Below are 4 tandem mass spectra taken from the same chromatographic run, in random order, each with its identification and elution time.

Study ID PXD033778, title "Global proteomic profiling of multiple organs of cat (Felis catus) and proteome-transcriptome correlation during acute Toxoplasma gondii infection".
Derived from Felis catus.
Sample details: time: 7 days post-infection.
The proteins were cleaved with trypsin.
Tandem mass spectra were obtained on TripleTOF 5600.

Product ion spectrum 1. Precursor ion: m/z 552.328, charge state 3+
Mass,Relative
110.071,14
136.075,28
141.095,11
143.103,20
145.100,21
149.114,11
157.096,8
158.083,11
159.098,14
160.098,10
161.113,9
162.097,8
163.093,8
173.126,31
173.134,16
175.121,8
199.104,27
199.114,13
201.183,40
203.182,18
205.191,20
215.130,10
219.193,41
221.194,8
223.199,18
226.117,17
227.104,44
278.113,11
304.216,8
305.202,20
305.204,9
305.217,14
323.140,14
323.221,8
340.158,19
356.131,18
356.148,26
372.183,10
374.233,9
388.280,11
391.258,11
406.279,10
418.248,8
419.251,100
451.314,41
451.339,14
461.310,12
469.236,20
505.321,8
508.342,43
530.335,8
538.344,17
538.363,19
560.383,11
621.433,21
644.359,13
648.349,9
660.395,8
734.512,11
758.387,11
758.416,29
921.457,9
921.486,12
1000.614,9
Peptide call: (+304.21)-NPQNYLLGK(+304.21)
Estimated confidence: 99%
Labelled peaks: b1+ 419.25 | y2+ 508.34 | y1+ 451.31 | b4+ 758.42 | immonium Y 136.08 | y3+ 621.43 | b3+ 644.36 | b5+ 921.49 | a1+ 391.26 | y4+ 734.51
Eluted at 30.8 min

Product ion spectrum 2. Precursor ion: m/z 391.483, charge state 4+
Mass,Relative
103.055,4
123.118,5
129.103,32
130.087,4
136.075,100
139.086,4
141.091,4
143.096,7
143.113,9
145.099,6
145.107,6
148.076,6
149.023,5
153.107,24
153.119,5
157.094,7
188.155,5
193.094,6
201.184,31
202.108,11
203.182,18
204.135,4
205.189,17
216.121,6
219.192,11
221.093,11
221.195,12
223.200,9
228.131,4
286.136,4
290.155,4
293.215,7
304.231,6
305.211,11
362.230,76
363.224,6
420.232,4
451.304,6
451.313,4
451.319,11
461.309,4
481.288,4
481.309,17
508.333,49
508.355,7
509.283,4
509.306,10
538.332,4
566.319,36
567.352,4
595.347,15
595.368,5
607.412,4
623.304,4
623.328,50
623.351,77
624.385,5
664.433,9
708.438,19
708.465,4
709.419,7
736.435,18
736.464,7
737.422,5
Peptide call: (+304.21)-GFGGIYGVGK(+304.21)
Estimated confidence: 99%
Labelled peaks: immonium Y 136.08 | b4+ 623.35 | b1+ 362.23 | y2+ 508.33 | b3+ 566.32 | a5+ 708.44 | b5+ 736.44 | a2+ 481.31 | internal YG 221.09 | y1+ 451.32 | b2+ 509.31 | y4+ 664.43 | a3+ 538.33 | y3+ 607.41
Eluted at 32.0 min

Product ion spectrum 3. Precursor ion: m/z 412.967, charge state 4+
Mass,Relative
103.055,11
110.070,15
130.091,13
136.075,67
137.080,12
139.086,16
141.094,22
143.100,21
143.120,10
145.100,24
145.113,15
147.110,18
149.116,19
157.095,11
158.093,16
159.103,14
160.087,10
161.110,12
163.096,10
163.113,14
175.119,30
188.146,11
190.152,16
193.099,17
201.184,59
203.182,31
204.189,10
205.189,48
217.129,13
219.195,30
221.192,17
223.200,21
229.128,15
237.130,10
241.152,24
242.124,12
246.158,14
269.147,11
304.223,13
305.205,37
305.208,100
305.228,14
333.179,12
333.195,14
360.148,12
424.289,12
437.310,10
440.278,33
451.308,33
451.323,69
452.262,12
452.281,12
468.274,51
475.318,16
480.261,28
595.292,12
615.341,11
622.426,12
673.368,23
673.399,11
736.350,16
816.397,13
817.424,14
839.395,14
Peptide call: (+304.21)-EGYRPFDFSAR
Estimated confidence: 99%
Labelled peaks: immonium Y 136.08 | y1+ 175.12 | y4+ 480.26 | y1-NH3+ 158.09 | y2-NH3+ 229.13 | y2+ 246.16 | y3+ 333.20 | y7+ 839.40 | immonium Y iso1 137.08 | y5+ 595.29
Eluted at 31.1 min

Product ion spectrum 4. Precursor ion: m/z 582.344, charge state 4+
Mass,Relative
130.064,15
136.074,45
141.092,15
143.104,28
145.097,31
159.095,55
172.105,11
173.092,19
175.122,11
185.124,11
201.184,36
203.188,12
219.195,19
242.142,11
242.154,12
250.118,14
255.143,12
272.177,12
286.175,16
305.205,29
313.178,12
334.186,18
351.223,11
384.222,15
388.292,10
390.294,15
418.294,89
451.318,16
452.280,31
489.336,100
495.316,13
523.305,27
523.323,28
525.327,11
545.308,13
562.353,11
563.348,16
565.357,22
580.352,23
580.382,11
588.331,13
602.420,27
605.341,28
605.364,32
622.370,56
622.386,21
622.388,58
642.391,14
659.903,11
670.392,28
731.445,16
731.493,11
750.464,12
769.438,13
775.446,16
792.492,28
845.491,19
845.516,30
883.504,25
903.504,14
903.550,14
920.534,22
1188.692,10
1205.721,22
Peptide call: (+304.21)-LALENYITALQAVPPRPR
Estimated confidence: 99%
Labelled peaks: b2+ 489.34 | b1+ 418.29 | immonium Y 136.07 | y7+ 792.49 | y5-NH3+ 605.34 | b3+ 602.42 | y11+ 1205.72 | y8+ 920.53 | y5+ 622.39 | b5+ 845.49 | internal ITA 286.18 | y7-NH3+ 775.45 | y8-NH3+ 903.50 | y2-NH3+ 255.14 | y1+ 175.12 | y12++ 659.90 | y4+ 525.33 | y11-NH3+ 1188.69
Eluted at 47.6 min